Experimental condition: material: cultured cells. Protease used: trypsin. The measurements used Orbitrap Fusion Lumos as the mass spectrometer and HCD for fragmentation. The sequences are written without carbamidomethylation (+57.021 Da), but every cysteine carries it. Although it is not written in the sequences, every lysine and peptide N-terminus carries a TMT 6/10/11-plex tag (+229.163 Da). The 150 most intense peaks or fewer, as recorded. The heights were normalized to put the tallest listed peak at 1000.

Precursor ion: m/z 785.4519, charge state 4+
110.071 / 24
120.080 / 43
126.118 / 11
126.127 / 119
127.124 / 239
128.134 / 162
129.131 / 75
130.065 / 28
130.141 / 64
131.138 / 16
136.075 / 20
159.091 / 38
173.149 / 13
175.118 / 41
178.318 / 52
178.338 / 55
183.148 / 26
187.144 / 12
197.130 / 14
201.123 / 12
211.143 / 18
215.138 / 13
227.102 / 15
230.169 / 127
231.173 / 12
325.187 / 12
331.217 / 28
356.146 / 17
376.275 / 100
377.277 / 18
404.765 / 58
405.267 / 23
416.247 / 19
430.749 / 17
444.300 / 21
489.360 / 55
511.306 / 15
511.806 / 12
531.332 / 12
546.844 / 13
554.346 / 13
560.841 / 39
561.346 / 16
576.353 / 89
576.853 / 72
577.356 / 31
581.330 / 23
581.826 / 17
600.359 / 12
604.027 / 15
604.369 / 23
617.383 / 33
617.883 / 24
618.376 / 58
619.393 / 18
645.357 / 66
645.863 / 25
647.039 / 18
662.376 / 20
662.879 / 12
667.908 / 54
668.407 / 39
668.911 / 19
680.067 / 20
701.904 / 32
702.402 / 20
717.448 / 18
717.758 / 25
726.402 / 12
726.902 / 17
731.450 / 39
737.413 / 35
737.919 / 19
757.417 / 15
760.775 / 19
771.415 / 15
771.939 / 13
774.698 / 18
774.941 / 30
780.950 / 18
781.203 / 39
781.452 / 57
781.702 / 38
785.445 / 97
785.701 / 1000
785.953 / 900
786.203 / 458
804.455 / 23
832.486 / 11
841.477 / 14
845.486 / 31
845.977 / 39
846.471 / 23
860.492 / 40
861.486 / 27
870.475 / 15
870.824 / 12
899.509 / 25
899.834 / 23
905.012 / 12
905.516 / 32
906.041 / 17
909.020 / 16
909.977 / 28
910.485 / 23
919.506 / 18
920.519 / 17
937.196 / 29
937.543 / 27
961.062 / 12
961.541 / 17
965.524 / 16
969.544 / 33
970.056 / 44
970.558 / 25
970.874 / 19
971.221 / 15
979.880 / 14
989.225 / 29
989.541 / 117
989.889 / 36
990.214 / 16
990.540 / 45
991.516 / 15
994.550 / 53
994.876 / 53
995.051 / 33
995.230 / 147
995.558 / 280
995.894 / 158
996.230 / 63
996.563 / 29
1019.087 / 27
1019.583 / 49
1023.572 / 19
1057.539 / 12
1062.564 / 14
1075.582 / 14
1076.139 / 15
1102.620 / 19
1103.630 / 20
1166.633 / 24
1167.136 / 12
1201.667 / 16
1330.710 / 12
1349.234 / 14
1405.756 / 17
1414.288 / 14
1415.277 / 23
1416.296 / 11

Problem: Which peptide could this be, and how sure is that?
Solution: TISSLEEIVEKQGDTIEYLKR (very high, 99%)

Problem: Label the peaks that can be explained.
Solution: 126.118 reporter ion, 126.127 reporter ion, 127.124 reporter ion, 128.134 reporter ion, 129.131 reporter ion, 130.141 reporter ion, 131.138 reporter ion, 136.075 immonium Y, 175.118 y1, 230.169 whole tag, 231.173 whole tag+i, 331.217 b1, 404.765 y4^2, 405.267 y4^2+i, 444.300 b2, 531.332 b3, 576.353 y7^2, 576.853 y7^2+i, 577.356 y7^2+2i, 600.359 b4-H2O, 662.376 y9^2, 662.879 y9^2+i, 726.402 y10^2, 726.902 y10^2+i, 731.450 b5, 780.950 parent-H2O^4, 781.203 parent-NH3^4, 781.452 parent-NH3^4+i, 781.702 parent-NH3^4+2i, 860.492 b6, 899.509 b12-H2O^2, 961.541 a7, 969.544 y12^2, 989.541 b7, 990.540 b7+i, 994.550 b14^2, 995.051 b14^2+i, 1019.087 y13^2, 1019.583 y13^2+i, 1102.620 b8, 1103.630 b8+i, 1330.710 b10

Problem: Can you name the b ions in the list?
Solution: b1, b2, b3, b5, b6, b7, b8, b10 and b14.